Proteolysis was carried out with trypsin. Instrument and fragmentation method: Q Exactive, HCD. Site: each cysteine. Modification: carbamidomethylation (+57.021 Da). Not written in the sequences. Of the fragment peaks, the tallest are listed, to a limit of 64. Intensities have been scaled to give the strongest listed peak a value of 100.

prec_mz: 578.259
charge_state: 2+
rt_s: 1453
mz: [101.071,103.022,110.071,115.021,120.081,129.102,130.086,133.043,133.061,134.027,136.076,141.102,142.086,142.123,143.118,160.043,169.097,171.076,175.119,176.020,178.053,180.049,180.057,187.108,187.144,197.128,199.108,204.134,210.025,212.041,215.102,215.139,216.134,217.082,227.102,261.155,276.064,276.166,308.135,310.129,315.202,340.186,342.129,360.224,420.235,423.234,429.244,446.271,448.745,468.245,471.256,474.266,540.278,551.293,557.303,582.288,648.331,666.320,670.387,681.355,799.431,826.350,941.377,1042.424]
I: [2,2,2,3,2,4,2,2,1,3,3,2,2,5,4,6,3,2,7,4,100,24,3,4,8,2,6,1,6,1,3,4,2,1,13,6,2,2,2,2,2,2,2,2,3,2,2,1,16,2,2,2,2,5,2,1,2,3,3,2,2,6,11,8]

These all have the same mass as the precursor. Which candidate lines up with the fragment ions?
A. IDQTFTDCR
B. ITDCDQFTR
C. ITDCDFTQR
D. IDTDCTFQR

Choice B, ITDCDQFTR. b and y ions that find a matching peak: 2 for A, 9 for B, 7 for C and 4 for D.

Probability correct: 99%
Fragment matches: 941.377 (y7), 187.144 (a2), 1042.424 (y8), 175.119 (y1), 826.350 (y6), 551.293 (y4), 215.139 (b2), 666.320 (y5), 120.081 (imm(F)), 101.071 (imm(Q)), 423.234 (y3), 276.166 (y2), 133.043 (imm(C(cam))), 197.128 (b2-H2O)